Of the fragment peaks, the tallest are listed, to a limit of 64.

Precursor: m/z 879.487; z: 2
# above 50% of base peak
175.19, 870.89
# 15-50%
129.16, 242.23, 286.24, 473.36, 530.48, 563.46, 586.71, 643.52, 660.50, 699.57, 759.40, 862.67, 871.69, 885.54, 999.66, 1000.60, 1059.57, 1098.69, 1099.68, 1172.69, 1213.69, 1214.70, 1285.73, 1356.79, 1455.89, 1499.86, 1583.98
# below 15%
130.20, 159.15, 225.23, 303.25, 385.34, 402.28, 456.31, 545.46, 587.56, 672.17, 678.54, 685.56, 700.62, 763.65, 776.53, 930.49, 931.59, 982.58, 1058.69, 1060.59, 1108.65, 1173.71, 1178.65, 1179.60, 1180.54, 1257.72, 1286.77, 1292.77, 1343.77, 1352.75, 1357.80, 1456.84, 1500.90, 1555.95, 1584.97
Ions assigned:
175.19 y1
303.25 y2
402.28 y3
473.36 y4
699.57 y6
885.54 y8
999.66 y9
1098.69 y10
1213.69 y11
685.56 y12++
242.23 b2
545.46 b4
660.50 b5
759.40 b6
930.49 b8
1059.57 b9
530.48 b9++
1172.69 b10
1285.73 b11
1356.79 b12
1455.89 b13
1583.98 b14
286.24 y2-NH3
385.34 y3-NH3
456.31 y4-NH3
982.58 y9-NH3
1499.86 y13-NH3
225.23 b2-NH3
1257.72 a11
1555.95 a14
643.52 b11++ or b5-NH3
870.89 p-H2O++
700.62 y6 M+1
931.59 b8 M+1
1000.60 y9 M+1
1060.59 b9 M+1
1099.68 y10 M+1
1173.71 b10 M+1
1214.70 y11 M+1
1286.77 b11 M+1
1357.80 b12 M+1
1456.84 b13 M+1
1500.90 y13-NH3 M+1
1584.97 b14 M+1
Candidate sequences:
1. LQFRDVNGELIAVQR, near certain
Mods: none; Molecular formula: C77H128N24O23; Cleavages seen: 13 of 14; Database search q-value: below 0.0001; Protein: DNA repair protein RAD50 (RAD50, Q92878); Location: 84-98; Neutral mass: 1756.959 Da; Stretches of unproven order: L1-Q2

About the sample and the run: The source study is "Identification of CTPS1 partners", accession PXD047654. Biological source: Homo sapiens. The study asks which proteins associate with the CTP synthetase CTPS1. GFP-tagged CTPS1 or GFP alone was stably expressed in CTPS1-knockout HEK293T cells and pulled down with anti-GFP beads for interactor identification by LC-MS/MS, with four independent samples per bait. Conditions of this sample: strain: HEK293T; material: cells; extract: GFP-Trap immunoprecipitate, on-bead tryptic digest. The proteins underwent trypsin digestion. The fragmentation method was HCD, and the measurements were made on Orbitrap Fusion. MS2 resolution: low (0.5 m/z tolerance).